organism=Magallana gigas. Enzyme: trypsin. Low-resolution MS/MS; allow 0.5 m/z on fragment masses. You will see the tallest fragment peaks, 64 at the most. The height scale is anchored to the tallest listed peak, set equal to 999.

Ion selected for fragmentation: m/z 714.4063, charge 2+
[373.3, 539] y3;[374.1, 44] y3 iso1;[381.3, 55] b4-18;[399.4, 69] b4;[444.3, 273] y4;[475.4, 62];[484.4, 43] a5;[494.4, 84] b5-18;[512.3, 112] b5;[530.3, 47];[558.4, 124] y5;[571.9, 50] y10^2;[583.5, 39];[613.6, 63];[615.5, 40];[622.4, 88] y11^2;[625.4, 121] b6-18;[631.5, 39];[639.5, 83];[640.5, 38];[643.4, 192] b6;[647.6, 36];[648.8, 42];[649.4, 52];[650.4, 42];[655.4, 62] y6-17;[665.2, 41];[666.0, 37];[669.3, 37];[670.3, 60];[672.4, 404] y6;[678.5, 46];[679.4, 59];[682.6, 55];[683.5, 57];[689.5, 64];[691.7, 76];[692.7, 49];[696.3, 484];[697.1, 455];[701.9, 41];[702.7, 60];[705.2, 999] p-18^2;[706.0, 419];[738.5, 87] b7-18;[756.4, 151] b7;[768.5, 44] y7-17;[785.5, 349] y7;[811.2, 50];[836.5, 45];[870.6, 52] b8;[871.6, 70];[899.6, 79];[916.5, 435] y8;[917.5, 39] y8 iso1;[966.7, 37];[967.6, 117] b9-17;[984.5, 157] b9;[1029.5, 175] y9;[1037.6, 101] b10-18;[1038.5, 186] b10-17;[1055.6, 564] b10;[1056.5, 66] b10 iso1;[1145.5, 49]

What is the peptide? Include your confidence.
LATLLMLNNAPTR
Reliability: very strong